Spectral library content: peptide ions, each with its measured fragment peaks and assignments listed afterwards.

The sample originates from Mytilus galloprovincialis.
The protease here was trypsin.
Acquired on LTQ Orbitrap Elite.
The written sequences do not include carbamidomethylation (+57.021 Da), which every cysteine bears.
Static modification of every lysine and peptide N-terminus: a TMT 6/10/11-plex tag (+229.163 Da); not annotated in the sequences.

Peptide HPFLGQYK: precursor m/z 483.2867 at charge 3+
101.071 67 imm Q
110.071 160 imm H
120.081 121 imm F
136.076 159 imm Y
173.150 84
175.119 64
188.159 59
217.133 281
230.170 751 tag ion
245.129 49
247.108 50
248.181 132
251.248 897
253.242 789
253.254 84
257.255 837
261.269 904
292.181 65
301.244 94
315.260 47
339.235 173 a1
343.255 50
349.306 55
367.229 999 b1
376.276 491 y1
464.282 62 b2
539.339 349 y2
572.397 60
583.356 84 a3
611.351 198 b3
667.401 65 y3
707.395 91 y4-NH3
724.420 328 y4
742.506 63
743.505 249
746.444 61
746.511 115
781.455 58 b5
837.503 71 y5
900.631 109
Reliability: 0.99

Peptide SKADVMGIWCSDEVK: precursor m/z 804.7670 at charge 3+
159.091 381 imm W
230.170 327 tag ion
253.242 705
255.261 999
259.274 520
261.269 751
283.753 65
347.117 82 int. WC
376.275 324 y1
475.345 99 y2
586.375 80 y3-H2O
604.387 169 y3
656.074 77
703.394 69
704.396 114
719.411 75 y4
793.420 81
806.446 490 y5
860.528 303 b4
861.724 72
901.784 64
966.480 732 y6
990.530 78
1062.639 99 a6
1090.633 138 b6
1090.867 72
1102.648 64
1131.673 64
1147.656 753 b7
1152.550 410 y7
1232.740 190 a8
1242.641 73
1260.728 251 b8
1295.689 78
1317.981 78
1324.373 73
1396.464 90
1426.857 98
1450.767 82
1874.943 88
Reliability: 0.99

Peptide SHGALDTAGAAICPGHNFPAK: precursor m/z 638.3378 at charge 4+
110.071 322 imm H
120.081 173 imm F
133.043 123 imm C(cam)
136.076 438
141.102 226
159.092 127
200.103 113 int. AGA
230.170 524 tag ion
243.109 119
251.248 881
253.242 713
257.255 770
261.268 916
272.176 182
283.145 87
291.664 82 b4^2
300.171 160
376.276 599 y1
406.183 100 int. PGHN
454.262 148 b2
473.328 262
475.345 146
511.282 275 b3
544.366 999 y3
554.324 175 a4
582.319 593 b4
635.375 779
685.286 100
691.435 376 y4
695.405 123 b5
734.444 416
805.477 357 y5
810.430 192 b6
862.511 176
976.543 168
1096.605 314 y8
1117.607 106
1119.594 115
1121.643 97
1274.722 160
Reliability: 0.99

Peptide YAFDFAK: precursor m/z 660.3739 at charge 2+
110.071 78
120.081 57 imm F
132.142 36
173.150 29
175.156 25
186.153 38
188.160 55
230.170 646 tag ion
235.108 32
248.181 29
251.247 999
257.255 777
261.269 827
271.145 47
334.140 32 int. AFD
365.239 155 a1
376.276 151 y1
393.234 168 b1
436.276 32 a2
447.314 72 y2
464.271 128 b2
583.346 33 a3
594.383 187 y3
611.340 42 b3
612.844 24
709.410 62 y4
726.367 408 b4
856.476 97 y5
873.432 65 b5
927.510 144 y6
933.170 24
944.468 77 b6
962.483 49
1087.658 27
1090.572 99
1161.614 62
1162.616 297
1164.617 60
1165.621 221
1331.848 28
Reliability: 0.99

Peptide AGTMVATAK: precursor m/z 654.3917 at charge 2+
110.071 49
188.159 51
230.170 493 tag ion
251.247 880
257.255 641
261.268 999
273.212 62 a1
301.206 75 b1
351.311 37
358.228 73 b2
358.265 33 y1-H2O
376.276 103 y1
431.280 71 a3
443.958 51
444.292 221
444.316 123
447.313 83 y2
459.276 127 b3
548.361 144 y3
562.322 114 a4
590.316 217 b4
618.384 30
619.397 165 y4
661.387 63 a5
689.385 171 b5
718.460 74 y5
760.421 168 b6
831.509 55
849.506 80 y6
861.464 78 b7
932.501 38 b8
950.543 31 y7
1007.571 53 y8
1078.609 47
1149.646 171
1150.647 496
1153.656 143
1154.644 43
1253.985 31
1307.775 169 prec
Reliability: 0.99